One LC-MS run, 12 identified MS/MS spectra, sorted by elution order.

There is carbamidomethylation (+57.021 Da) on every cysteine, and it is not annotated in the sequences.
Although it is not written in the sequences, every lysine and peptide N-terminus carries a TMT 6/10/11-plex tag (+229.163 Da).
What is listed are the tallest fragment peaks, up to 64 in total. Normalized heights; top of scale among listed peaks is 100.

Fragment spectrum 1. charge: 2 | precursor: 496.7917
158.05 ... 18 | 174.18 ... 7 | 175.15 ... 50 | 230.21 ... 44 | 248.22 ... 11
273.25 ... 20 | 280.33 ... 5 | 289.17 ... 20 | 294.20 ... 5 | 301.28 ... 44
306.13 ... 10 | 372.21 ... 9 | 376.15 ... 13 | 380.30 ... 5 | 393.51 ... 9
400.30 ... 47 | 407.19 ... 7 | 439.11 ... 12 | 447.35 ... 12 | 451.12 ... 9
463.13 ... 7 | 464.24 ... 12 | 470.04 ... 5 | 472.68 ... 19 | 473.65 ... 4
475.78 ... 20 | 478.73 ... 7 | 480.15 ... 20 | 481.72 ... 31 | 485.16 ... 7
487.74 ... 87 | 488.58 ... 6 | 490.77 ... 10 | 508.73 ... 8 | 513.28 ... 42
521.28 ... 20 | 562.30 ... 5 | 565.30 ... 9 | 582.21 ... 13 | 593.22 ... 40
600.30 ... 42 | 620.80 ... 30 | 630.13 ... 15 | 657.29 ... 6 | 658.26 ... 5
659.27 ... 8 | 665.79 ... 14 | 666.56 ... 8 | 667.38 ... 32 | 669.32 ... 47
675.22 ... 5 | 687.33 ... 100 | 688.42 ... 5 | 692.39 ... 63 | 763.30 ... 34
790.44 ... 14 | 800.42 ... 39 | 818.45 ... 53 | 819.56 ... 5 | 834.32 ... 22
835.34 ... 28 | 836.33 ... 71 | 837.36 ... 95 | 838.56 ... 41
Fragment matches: y_1 +R 175.15; y_2 +M 306.13; y_4 +SS 480.15; y_5 +L 593.22; y_6 +V 692.39; b_1 +A 301.28; b_2 +V 400.30; b_3 +L 513.28; b_4 +S 600.30; b_5 +S 687.33; b_6 +M 818.45; y_1-NH3 158.05; y_2-NH3 289.17; y_3-NH3 376.15; y_4-NH3 463.13; y_6-NH3 675.22; b_6-H2O 800.42; a_1 273.25; a_2 372.21; a_3 485.16; precursor-H2O²⁺ 487.74; b_5 M+1 688.42; b_6 M+1 819.56
Proposed peptides:
1. AVLSSMR, probability 99%

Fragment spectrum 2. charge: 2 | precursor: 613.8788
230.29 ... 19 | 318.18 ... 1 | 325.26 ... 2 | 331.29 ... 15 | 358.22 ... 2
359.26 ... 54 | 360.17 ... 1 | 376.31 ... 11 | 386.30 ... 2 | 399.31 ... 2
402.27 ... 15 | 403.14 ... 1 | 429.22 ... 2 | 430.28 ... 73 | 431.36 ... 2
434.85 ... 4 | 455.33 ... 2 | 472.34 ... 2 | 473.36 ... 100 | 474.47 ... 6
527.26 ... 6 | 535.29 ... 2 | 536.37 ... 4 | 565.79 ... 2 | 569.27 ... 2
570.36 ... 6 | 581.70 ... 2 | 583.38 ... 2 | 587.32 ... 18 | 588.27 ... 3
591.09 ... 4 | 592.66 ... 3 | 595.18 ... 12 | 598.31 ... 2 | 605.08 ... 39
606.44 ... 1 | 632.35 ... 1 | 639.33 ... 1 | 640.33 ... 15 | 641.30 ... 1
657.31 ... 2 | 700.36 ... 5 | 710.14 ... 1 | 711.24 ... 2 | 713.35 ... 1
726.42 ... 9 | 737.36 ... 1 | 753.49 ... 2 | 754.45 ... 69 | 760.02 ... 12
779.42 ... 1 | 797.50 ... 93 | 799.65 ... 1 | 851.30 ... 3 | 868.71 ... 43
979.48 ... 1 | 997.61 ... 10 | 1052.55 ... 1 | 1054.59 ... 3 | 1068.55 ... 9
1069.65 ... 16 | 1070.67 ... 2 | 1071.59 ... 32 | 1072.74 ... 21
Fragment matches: y_1 +K 376.31; y_2 +P 473.36; y_6 868.71; y_6²⁺ 434.85; b_1 +E 359.26; b_3 +NP 570.36; a_1 331.29; a_5 726.42; y_5 or b_5 754.45; precursor-H2O²⁺ 605.08; b_1 M+1 360.17; y_2 M+1 474.47
Proposed peptides:
1. ENPALPK, probability 95%

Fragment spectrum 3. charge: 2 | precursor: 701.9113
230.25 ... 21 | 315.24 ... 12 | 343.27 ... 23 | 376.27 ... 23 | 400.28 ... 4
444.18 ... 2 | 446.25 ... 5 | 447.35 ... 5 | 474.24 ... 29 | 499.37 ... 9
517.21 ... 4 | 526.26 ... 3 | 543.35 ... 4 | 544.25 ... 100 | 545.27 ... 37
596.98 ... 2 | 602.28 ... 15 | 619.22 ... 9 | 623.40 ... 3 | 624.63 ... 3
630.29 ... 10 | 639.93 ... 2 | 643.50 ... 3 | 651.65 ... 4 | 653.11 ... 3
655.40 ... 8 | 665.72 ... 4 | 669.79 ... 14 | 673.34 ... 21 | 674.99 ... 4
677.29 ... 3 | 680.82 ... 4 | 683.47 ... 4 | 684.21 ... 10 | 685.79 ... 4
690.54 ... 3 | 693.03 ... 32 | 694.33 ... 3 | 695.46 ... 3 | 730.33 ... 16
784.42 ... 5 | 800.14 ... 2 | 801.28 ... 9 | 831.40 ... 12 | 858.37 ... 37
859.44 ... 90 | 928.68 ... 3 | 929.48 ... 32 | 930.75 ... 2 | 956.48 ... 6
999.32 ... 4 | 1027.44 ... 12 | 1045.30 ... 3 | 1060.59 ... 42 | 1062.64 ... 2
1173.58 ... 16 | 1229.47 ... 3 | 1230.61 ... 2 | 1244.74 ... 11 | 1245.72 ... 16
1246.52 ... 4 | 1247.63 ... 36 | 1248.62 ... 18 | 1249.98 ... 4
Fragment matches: y_1 +K 376.27; y_2 +A 447.35; y_3 +P 544.25; y_4 +E 673.34; y_5 +Q 801.28; y_6 +G 858.37; y_7 +A 929.48; y_8 +M 1060.59; b_1 +L 343.27; b_2 +M 474.24; b_4 +AG 602.28; b_5 +Q 730.33; b_6 +E 859.44; b_7 +P 956.48; b_8 +A 1027.44; y_3-H2O 526.26; y_4-H2O 655.40; y_5-NH3 784.42; a_1 315.24; a_2 446.25; a_3 517.21; a_6 831.40; precursor-H2O²⁺ 693.03
Proposed peptides:
1. LMAGQEPAK, probability 99%

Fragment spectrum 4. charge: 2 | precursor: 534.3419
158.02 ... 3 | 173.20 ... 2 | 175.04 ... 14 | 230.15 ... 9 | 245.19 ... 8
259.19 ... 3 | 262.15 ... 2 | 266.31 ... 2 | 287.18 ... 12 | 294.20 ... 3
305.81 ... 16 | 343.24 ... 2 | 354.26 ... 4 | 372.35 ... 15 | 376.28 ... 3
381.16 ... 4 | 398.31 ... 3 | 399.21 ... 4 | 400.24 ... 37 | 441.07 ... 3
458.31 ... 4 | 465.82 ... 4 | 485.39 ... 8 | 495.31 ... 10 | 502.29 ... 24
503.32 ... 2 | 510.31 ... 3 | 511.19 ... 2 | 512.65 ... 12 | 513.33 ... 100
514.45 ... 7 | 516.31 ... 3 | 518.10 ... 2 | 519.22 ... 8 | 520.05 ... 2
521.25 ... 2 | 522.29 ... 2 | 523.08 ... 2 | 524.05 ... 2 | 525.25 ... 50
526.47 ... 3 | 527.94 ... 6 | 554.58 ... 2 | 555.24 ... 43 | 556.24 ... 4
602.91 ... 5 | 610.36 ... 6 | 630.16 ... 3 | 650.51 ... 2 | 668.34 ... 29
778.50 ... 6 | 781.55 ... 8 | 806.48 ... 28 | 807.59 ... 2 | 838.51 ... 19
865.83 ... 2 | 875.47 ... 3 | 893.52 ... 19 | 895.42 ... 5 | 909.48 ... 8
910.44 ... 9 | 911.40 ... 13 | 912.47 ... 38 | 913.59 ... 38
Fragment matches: y_1 +R 175.04; y_2 +S 262.15; y_4 +PV 458.31; y_5 +P 555.24; y_6 +L 668.34; y_7 +I 781.55; b_1 +G 287.18; b_2 +I 400.24; b_3 +L 513.33; b_4 +P 610.36; b_6 +PV 806.48; b_7 +S 893.52; y_1-NH3 158.02; b_3-H2O 495.31; b_7-H2O 875.47; a_1 259.19; a_2 372.35; a_3 485.39; a_6 778.50; precursor-H2O²⁺ 525.25; b_3 M+1 514.45; y_5 M+1 556.24; b_6 M+1 807.59
Proposed peptides:
1. GILPPVSR, probability 99%

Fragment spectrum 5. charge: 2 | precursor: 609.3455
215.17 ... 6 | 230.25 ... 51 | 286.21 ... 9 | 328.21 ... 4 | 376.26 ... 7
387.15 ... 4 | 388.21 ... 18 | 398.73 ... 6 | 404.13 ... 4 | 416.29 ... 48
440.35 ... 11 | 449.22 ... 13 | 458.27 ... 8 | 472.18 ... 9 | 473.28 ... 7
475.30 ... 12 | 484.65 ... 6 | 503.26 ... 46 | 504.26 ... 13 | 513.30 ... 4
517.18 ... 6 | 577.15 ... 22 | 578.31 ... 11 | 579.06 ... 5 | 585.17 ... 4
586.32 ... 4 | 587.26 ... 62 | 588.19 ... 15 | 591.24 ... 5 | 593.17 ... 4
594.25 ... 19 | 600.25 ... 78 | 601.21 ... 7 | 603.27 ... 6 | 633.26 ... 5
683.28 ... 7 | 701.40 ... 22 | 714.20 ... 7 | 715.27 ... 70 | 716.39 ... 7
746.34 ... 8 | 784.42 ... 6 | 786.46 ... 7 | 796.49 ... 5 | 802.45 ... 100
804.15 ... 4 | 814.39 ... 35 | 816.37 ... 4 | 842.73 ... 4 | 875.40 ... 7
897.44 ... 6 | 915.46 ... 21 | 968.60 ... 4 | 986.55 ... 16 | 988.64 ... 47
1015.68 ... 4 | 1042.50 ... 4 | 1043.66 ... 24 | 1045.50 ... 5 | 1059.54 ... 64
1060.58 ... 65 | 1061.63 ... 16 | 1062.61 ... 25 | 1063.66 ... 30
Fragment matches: y_4 404.13; y_7 +PTL 715.27; y_8 +S 802.45; b_1 +W 416.29; b_2 +S 503.26; b_4 +PT 701.40; b_5 +L 814.39; b_6 +T 915.46; b_7 +A 986.55; b_8 +G 1043.66; y_2-NH3 215.17; y_3-NH3 286.21; y_4-NH3 387.15; y_8-H2O 784.42; b_4-H2O 683.28; b_5-H2O 796.49; b_6-H2O 897.44; b_7-H2O 968.60; a_1 388.21; a_2 475.30; a_5 786.46; b_2 M+1 504.26; y_7 M+1 716.39
Proposed peptides:
1. WSPTLTAGR, probability 99%

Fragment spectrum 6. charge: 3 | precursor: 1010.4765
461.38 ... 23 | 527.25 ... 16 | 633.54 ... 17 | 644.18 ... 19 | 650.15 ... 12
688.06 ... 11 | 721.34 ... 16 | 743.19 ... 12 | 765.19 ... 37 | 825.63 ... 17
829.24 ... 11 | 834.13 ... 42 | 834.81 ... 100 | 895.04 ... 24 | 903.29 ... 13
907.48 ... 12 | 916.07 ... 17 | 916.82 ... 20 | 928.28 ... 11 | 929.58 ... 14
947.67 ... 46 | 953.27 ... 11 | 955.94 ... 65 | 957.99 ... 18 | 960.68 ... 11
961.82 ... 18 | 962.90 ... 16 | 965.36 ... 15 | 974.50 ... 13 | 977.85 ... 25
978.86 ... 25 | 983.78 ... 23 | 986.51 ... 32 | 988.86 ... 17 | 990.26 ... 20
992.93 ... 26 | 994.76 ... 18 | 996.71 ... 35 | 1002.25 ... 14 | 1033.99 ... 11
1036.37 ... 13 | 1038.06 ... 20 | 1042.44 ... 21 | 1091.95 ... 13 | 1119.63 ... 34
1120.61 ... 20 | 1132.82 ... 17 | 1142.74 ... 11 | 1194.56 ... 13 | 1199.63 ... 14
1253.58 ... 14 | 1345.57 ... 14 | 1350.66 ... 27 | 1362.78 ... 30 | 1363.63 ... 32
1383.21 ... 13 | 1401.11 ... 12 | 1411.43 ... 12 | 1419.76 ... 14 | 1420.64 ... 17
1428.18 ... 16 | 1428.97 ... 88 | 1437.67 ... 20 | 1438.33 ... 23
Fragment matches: y_6 765.19; y_7²⁺ +R 461.38; y_13²⁺ 834.81; y_15²⁺ +QD 955.94; y_21³⁺ 829.24; b_7 947.67; b_9 +GD 1119.63; b_11 +QD 1362.78; b_23²⁺ 1428.18; b_7-H2O 929.58; b_9 M+1 1120.61; b_11 M+1 1363.63
Proposed peptides:
1. TLTVTTTGDQDYSFYGERPCAFDR, probability 90%

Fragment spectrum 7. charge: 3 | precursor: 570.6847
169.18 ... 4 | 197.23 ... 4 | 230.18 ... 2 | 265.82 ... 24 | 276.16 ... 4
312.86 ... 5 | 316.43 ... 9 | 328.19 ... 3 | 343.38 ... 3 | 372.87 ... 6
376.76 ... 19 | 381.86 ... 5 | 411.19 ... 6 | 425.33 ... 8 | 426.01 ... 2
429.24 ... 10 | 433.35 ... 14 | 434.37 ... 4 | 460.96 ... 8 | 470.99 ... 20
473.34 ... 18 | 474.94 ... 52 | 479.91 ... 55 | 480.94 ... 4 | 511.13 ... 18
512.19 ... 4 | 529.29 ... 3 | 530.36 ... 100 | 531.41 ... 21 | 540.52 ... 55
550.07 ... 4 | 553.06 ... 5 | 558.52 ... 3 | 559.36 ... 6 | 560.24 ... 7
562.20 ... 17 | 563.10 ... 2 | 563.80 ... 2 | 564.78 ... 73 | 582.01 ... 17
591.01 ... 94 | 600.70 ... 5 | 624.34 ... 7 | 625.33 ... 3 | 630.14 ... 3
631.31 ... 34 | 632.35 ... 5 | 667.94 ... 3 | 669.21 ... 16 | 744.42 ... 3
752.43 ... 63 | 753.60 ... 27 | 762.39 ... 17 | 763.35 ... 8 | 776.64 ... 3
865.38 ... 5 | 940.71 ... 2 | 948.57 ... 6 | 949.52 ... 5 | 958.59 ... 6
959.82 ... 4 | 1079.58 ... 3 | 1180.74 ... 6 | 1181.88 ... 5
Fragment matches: y_2 +GK 433.35; y_3 +P 530.36; y_3²⁺ 265.82; y_4 +T 631.31; y_4²⁺ 316.43; y_5 +M 762.39; y_5²⁺ 381.86; y_7 +PV 958.59; y_7²⁺ 479.91; b_1 +L 343.38; b_3 +PA 511.13; b_4 +I 624.34; b_5 +Q 752.43; b_5²⁺ 376.76; b_6²⁺ +P 425.33; b_7 +V 948.57; b_7²⁺ 474.94; b_8 +M 1079.58; b_8²⁺ 540.52; b_9 +T 1180.74; b_9²⁺ 591.01; b_11²⁺ +PG 667.94; y_5-H2O 744.42; y_7-H2O²⁺ 470.99; b_9-H2O²⁺ 582.01; precursor-H2O³⁺ 564.78; y_2 M+1 434.37; b_3 M+1 512.19; y_3 M+1 531.41; b_4 M+1 625.33; y_4 M+1 632.35; b_5 M+1 753.60; y_5 M+1 763.35; b_9 M+1 1181.88
Proposed peptides:
1. LPAIQPVMTPGK, probability 99%

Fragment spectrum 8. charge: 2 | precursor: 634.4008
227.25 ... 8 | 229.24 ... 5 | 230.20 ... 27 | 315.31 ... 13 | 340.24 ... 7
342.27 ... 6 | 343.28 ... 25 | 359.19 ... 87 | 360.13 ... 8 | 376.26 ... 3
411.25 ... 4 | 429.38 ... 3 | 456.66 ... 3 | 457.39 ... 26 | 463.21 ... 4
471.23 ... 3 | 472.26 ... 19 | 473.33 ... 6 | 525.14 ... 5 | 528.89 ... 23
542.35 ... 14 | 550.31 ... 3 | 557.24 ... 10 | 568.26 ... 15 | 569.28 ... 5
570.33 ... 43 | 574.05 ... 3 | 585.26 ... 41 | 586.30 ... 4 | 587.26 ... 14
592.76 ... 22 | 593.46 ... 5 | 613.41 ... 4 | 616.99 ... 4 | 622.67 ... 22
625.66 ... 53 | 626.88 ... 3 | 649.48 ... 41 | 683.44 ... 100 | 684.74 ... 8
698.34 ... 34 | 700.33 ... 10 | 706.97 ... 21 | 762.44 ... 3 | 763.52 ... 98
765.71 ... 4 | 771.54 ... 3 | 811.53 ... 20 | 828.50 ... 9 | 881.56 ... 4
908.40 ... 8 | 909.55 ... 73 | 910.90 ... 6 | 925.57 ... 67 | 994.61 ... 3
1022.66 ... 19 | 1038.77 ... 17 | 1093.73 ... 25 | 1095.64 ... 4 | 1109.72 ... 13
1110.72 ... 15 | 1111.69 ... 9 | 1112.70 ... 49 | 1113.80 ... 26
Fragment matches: y_3 +IAR 359.19; y_5 +PE 585.26; y_6 +L 698.34; y_7 +I 811.53; y_8 +N 925.57; y_8²⁺ 463.21; b_1 +L 343.28; b_2 +N 457.39; b_3 +I 570.33; b_4 +L 683.44; b_6 +PE 909.55; b_7 +I 1022.66; b_8 +A 1093.73; y_3-NH3 342.27; y_4-NH3 471.23; y_5-NH3 568.26; b_5-H2O 762.44; b_5-NH3 763.52; a_1 315.31; a_2 429.38; a_3 542.35; a_6 881.56; a_7 994.61; precursor-H2O²⁺ 625.66; y_3 M+1 360.13; y_5-NH3 M+1 569.28; y_5 M+1 586.30
Proposed peptides:
1. LNILPEIAR, probability 99%

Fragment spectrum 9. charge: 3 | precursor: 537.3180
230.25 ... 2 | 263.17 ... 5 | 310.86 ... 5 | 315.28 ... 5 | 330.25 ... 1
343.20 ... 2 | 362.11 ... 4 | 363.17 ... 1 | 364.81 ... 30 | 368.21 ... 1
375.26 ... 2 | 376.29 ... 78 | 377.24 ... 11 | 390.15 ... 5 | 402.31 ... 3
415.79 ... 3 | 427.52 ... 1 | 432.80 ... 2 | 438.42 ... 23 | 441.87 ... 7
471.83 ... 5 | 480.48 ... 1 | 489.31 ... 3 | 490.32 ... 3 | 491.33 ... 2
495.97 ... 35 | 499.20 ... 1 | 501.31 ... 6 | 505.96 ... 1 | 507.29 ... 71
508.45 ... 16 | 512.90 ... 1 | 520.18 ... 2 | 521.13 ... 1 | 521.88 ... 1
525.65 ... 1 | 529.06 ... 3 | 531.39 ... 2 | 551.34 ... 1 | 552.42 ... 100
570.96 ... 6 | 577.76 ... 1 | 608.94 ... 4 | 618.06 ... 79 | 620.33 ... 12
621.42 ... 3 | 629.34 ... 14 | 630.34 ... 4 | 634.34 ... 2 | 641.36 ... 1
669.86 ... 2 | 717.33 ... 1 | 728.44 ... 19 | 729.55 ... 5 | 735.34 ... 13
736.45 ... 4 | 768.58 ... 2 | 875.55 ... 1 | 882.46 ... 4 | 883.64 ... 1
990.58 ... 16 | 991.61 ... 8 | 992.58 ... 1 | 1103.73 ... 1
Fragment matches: y_1 +K 376.29; y_2 +M 507.29; y_3 +L 620.33; y_3²⁺ 310.86; y_4 +D 735.34; y_5 +F 882.46; y_5²⁺ 441.87; b_2 +TA 402.31; b_3 +V 501.31; b_4 +Q 629.34; b_5 +V 728.44; b_5²⁺ 364.81; b_6 +F 875.55; b_6²⁺ 438.42; b_7 +D 990.58; b_7²⁺ 495.97; b_8²⁺ +L 552.42; b_9²⁺ +M 618.06; y_2-H2O 489.31; y_2-NH3 490.32; b_9-H2O²⁺ 608.94; precursor-H2O³⁺ 531.39; y_1 M+1 377.24; y_2 M+1 508.45; y_3 M+1 621.42; b_4 M+1 630.34; b_5 M+1 729.55; y_4 M+1 736.45; y_5 M+1 883.64; b_7 M+1 991.61
Proposed peptides:
1. TAVQVFDLMK, probability 99%

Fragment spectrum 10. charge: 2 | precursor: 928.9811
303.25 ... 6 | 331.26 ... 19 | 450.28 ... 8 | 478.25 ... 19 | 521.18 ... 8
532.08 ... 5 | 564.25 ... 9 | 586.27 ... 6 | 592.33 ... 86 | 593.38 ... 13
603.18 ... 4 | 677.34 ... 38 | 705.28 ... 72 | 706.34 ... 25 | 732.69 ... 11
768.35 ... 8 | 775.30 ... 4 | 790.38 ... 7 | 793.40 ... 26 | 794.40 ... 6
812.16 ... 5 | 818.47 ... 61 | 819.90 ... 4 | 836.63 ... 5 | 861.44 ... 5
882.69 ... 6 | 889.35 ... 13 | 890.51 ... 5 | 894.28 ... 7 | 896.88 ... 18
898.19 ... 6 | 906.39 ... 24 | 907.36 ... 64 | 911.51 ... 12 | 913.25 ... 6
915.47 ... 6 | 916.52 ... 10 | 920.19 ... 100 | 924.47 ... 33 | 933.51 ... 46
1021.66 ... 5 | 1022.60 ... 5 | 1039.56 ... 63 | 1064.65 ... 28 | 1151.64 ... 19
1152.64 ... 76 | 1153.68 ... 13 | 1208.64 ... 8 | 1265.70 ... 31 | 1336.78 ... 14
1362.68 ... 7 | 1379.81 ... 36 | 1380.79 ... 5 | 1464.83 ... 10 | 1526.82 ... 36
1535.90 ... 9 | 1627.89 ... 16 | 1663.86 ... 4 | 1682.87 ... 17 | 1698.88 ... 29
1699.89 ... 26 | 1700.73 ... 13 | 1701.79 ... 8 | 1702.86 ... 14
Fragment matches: y_4 521.18; y_6 +GQ 706.34; y_7 +S 793.40; y_8 +M 924.47; y_9 +D 1039.56; y_10 +L 1152.64; y_11 +I 1265.70; y_12 +N 1379.81; y_13 +F 1526.82; b_1 +T 331.26; b_2 +F 478.25; b_3 +N 592.33; b_4 +I 705.28; b_5 +L 818.47; b_6 +D 933.51; b_7 +M 1064.65; b_8 +S 1151.64; b_9 +G 1208.64; b_10 +Q 1336.78; b_11 +Q 1464.83; b_12 +A 1535.90; b_13 +F 1682.87; y_7-H2O 775.30; y_8-H2O 906.39; y_12-NH3 1362.68; b_6-H2O 915.47; b_6-NH3 916.52; a_1 303.25; a_2 450.28; a_3 564.25; a_5 790.38; precursor-H2O²⁺ 920.19; b_3 M+1 593.38; y_7 M+1 794.40; y_10 M+1 1153.68; y_12 M+1 1380.79
Proposed peptides:
1. TFNILDMSGQQAFR, probability 99%

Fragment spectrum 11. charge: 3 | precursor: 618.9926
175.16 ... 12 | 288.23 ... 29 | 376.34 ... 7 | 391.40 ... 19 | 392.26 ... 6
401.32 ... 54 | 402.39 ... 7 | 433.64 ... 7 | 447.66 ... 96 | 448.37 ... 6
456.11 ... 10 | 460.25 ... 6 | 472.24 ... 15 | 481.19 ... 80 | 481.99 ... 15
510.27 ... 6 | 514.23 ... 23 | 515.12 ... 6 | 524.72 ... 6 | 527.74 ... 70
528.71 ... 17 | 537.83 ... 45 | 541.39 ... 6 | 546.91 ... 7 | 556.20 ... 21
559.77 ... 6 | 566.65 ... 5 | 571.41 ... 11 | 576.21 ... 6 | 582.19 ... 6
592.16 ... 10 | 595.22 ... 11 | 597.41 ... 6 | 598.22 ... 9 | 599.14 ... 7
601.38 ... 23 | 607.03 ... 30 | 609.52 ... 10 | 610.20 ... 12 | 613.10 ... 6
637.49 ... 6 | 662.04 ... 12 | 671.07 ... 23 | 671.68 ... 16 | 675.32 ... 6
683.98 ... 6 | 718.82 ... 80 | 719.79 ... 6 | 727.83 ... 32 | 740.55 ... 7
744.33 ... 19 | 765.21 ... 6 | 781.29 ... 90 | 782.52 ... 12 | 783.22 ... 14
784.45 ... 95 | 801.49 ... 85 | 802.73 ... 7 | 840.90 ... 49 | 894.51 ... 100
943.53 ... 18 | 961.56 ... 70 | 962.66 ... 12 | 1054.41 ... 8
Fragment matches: y_1 +R 175.16; y_2 +L 288.23; y_3 +L 401.32; y_6 +ETL 744.33; y_7 +G 801.49; y_8 +C 961.56; y_8²⁺ 481.19; y_9²⁺ +I 537.83; b_3 +DYS 595.22; b_4 +W 781.29; b_4²⁺ 391.40; b_5 +I 894.51; b_6 +C 1054.41; b_6²⁺ 527.74; b_7²⁺ +G 556.20; b_9²⁺ +ET 671.68; b_10²⁺ +L 727.83; b_11²⁺ +L 784.45; b_12²⁺ +L 840.90; y_5-H2O 597.41; y_8-H2O 943.53; y_8-H2O²⁺ 472.24; b_10-H2O²⁺ 718.82; precursor-H2O³⁺ 613.10; y_3 M+1 402.39; y_8 M+1 962.66
Proposed peptides:
1. DYSWICGETLLLR, probability 99%

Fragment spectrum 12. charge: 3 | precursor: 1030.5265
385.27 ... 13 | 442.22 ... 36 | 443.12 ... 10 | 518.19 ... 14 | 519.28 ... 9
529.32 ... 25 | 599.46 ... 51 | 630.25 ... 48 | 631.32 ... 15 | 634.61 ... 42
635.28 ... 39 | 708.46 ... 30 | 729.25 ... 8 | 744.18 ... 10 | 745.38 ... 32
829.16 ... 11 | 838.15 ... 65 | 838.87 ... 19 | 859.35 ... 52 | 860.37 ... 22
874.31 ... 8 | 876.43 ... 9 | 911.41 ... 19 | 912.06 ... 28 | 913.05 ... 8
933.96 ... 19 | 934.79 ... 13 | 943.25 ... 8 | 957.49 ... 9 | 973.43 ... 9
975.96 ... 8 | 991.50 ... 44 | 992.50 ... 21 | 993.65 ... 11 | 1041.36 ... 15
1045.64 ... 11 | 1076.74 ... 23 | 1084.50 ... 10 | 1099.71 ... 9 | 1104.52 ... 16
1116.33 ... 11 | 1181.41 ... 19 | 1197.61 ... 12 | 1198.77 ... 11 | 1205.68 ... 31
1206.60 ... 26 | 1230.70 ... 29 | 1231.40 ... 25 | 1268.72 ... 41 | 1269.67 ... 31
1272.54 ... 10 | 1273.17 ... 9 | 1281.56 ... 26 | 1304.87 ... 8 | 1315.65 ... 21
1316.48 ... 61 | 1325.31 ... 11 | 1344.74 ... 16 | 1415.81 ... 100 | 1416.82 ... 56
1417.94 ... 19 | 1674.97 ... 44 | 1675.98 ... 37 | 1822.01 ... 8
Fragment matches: y_3 +PLR 385.27; y_4 +G 442.22; y_5 +S 529.32; y_6 +T 630.25; y_7 +V 729.25; y_8 +F 876.43; y_9 +D 991.50; y_10 +L 1104.52; y_11 +T 1205.68; y_12 +V 1304.87; y_16 1674.97; y_16²⁺ 838.15; y_17 +F 1822.01; y_17²⁺ 911.41; y_21²⁺ 1116.33; b_3 +SSN 518.19; b_6 +PED 859.35; b_8 +PQ 1084.50; b_9 +L 1197.61; b_9²⁺ 599.46; b_10 +A 1268.72; b_11 +F 1415.81; b_11²⁺ 708.46; b_16²⁺ 943.25; b_20²⁺ 1181.41; b_21²⁺ +V 1230.70; b_22²⁺ +T 1281.56; y_9-H2O 973.43; y_16-H2O²⁺ 829.16; b_16-H2O²⁺ 933.96; b_23-H2O²⁺ 1315.65; y_4 M+1 443.12; y_6 M+1 631.32; b_6 M+1 860.37; y_9 M+1 992.50; b_9 M+1 1198.77; y_11 M+1 1206.60; b_10 M+1 1269.67; b_11 M+1 1416.82; y_16 M+1 1675.98
Proposed peptides:
1. SSNPEDPQLAFPGDTVTLDFVTSGPLR, probability 99%

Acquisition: Origin (species): Paratrimastix pyriformis. Recorded for this sample: material: cells; tmt channels: differential centrifugation subcellular fractions (LOPIT). Peptides were produced with trypsin as the protease. Acquisition details: instrument Orbitrap Fusion, fragmentation CID. Fragment masses are of low resolution, good to about 0.5 m/z.